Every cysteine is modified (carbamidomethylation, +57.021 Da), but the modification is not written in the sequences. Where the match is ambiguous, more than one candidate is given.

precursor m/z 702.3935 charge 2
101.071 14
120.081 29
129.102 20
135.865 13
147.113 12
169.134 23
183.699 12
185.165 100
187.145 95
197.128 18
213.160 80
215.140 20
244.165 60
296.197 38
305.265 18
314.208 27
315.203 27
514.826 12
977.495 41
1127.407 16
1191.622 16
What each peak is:
- y1 +K, 147.113
- y2 +P, 244.165
- y3 +A, 315.203
- y9, 977.495
- y11 +TI, 1191.622
- b2 +VL, 213.160
- b3 +T, 314.208
- y1-H2O, 129.102
- b3-H2O, 296.197
- a2, 185.165
- internal-LT-CO, 187.145
- internal-LT-H2O, 197.128
- internal-LT, 215.140
- immonium F, 120.081
Candidate: VLTISDFEALAPK 99%
PTMs: none; Elemental formula: C65H106N14O20; Mass error: +1.2 ppm; Intensity explained: 84%; Backbone bonds with an ion: 6 of 12; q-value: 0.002; Precursor neutral mass: 1402.772 Da; Order not fixed by the main ion series: V1-L2, S5-L10

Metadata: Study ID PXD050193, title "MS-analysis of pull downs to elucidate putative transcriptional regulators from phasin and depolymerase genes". The biological source of the sample is Cupriavidus necator H16. The sample: strain: Re2058/pCB113 (derived from H16); material: promoter pull-down eluate from crude protein extract; medium: mineral salts medium with canola oil and urea; treatment: promoter DNA pull-down. Proteins were subjected to digestion with trypsin. Instrument | Q Exactive HF. Processing: isotope clusters collapsed and converted to charge 1; other peaks left as measured.